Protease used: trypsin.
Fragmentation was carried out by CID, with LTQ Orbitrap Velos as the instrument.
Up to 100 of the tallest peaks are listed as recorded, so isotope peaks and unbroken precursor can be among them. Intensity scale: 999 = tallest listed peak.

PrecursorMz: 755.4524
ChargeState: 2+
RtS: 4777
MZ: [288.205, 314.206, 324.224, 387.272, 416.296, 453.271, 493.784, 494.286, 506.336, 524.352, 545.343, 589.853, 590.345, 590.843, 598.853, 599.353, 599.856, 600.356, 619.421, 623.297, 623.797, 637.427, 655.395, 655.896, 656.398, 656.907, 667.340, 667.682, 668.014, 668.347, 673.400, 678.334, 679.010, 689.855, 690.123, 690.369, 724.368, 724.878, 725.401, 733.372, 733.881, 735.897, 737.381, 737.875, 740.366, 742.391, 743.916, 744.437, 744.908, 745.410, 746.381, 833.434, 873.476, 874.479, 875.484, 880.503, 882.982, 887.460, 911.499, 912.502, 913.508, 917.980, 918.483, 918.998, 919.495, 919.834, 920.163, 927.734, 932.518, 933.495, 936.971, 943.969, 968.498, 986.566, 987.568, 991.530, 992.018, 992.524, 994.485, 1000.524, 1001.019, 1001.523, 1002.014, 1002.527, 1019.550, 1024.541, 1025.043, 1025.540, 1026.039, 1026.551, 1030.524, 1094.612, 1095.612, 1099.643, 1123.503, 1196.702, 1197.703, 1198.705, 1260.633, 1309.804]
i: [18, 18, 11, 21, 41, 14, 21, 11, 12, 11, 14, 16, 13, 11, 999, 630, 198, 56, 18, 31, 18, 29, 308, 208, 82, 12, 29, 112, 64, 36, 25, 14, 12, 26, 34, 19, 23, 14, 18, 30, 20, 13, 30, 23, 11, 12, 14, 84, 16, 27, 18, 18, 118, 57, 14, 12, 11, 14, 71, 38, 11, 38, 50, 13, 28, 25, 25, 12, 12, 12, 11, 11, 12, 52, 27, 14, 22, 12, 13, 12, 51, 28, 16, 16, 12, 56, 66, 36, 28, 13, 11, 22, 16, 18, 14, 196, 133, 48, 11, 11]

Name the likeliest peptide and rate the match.
SILPLIEAQEKLR
Chance of being right: 99%
Could also be: none

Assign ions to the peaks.
288.205 (y2), 314.206 (b3), 416.296 (y3), 453.271 (int. PLIE), 493.784 (y8^2), 494.286 (y8^2 13C), 506.336 (b5-18), 524.352 (b5), 545.343 (y4), 589.853 (y10-18^2), 590.345 (y10-17^2), 590.843 (y10-17^2 13C), 598.853 (y10^2), 599.353 (y10^2 13C), 599.856 (y10^2 13C2), 600.356 (y10^2 13C3), 619.421 (b6-18), 637.427 (b6), 655.395 (y11^2), 655.896 (y11^2 13C), 656.398 (y11^2 13C2), 673.400 (y5), 744.437 (y6), 873.476 (y7), 874.479 (y7 13C), 875.484 (y7 13C2), 986.566 (y8), 987.568 (y8 13C), 1094.612 (b10), 1095.612 (b10 13C), 1099.643 (y9), 1196.702 (y10), 1197.703 (y10 13C), 1198.705 (y10 13C2), 1309.804 (y11)

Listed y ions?
y2, y3, y4, y5, y6, y7, y8, y9, y10 and y11.